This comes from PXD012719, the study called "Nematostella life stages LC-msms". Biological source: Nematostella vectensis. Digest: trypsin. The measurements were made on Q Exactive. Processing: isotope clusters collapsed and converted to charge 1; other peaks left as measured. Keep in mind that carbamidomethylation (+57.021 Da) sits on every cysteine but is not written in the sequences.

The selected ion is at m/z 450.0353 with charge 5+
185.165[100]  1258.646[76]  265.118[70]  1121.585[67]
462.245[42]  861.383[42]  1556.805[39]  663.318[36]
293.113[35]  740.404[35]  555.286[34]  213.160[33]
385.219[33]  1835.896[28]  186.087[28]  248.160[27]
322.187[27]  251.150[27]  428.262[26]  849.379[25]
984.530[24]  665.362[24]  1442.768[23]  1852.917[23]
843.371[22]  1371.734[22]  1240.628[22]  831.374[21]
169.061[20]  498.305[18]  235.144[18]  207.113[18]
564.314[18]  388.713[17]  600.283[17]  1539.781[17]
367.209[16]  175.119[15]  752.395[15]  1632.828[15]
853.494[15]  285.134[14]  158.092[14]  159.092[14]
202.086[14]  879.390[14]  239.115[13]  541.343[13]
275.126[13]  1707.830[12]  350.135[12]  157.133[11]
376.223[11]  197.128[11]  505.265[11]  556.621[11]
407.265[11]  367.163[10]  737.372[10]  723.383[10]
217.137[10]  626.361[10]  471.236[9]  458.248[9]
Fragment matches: 248.16: y2 +TK | 385.22: y3 +H | 498.31: y4 +L | 626.36: y5 +Q | 740.40: y6 +N | 853.49: y7 +L | 984.53: y8 +M | 1121.59: y9 +H | 1258.65: y10 +H | 1371.73: y11 +I | 1442.77: y12 +A | 1556.81: y13 +N | 213.16: b2 +LV | 376.22: b3 +Y | 505.27: b4 +E | 367.21: y3-H2O | 723.38: y6-NH3 | 1240.63: y10-H2O | 1539.78: y13-NH3 | 1852.92: y16-H2O | 185.17: a2 | 158.09: internal-GQ-CO | 186.09: internal-GQ | 239.12: internal-HT | 251.15: internal-IH | 265.12: internal-YE-CO | 275.13: internal-HH | 293.11: internal-YE | 322.19: internal-AIH | 350.14: internal-YEG
Peptide matches:
#1 LVYEGQNAIHHMLNQLHTK, high
Modified residues: none
Molecular formula: C99H156N30O28S
Mass error: -1.1 ppm
Bond coverage: 15 of 18
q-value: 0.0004
Protein's organism: Nematostella vectensis
Measured neutral mass: 2245.140 Da